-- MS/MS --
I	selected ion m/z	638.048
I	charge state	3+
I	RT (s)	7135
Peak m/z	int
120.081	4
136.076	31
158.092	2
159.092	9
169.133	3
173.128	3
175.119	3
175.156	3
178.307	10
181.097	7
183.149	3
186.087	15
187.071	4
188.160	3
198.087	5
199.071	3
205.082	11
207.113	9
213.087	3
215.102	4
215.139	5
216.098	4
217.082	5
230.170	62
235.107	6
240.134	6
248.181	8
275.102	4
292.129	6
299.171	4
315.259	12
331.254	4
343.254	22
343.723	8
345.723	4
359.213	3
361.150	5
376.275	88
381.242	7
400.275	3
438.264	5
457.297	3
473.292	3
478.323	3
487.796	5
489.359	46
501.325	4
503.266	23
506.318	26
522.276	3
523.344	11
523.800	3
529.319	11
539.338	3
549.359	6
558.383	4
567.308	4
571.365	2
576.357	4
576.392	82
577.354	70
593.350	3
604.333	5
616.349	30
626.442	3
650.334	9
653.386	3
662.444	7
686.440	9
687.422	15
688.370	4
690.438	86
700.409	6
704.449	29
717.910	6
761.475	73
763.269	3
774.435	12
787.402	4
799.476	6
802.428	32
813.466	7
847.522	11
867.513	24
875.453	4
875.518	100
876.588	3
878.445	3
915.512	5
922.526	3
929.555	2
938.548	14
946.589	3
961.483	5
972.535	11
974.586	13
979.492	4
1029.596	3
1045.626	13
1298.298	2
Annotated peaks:
875.52: b6
376.28: y1
690.44: b4
576.39: y3
761.48: b5
577.35: b3
230.17: intact tag
489.36: y2
136.08: immonium Y
704.45: y4
506.32: b2
867.51: y5
343.25: b1
186.09: internal AN
687.42: y4-NH3
938.55: y6
974.59: b7
1045.63: b8
315.26: a1
847.52: a6
207.11: internal YA-CO
686.44: y4-H2O
343.72: y4-H2O^2+
662.44: a4
235.11: internal YA
292.13: internal YQ
549.36: a3
198.09: internal QS-H2O
299.17: internal LAN
558.38: y3-H2O
216.10: internal QS
478.32: a2
946.59: a7
158.09: internal AN-CO
Shortlist:
1. (tmt)-IYALANVAYQSLK(tmt), probability 99%
PTMs: a TMT 6/10/11-plex tag on the N-terminus and a TMT 6/10/11-plex tag on K13; Molecular formula: C84[13C]8H148N18[15N]2O23; Theoretical neutral mass: 1911.1235 Da; Share of listed intensity explained: 70%; Cleavages seen: 12 of 12; Protein match: Unconventional myosin-Ia (Myo1a, O88329); Residues: 77-89; Taxon: Mus musculus; Precursor neutral mass: 1911.122 Da; Termini: one end was not made by the enzyme; Residues whose order the peaks leave open: none

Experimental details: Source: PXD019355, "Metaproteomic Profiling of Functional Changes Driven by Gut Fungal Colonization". The sample was taken from Mus musculus. Conditions of this sample: material: jejunal tissue. For digestion, trypsin was used. Note that the data were acquired on Orbitrap Fusion Lumos with HCD fragmentation.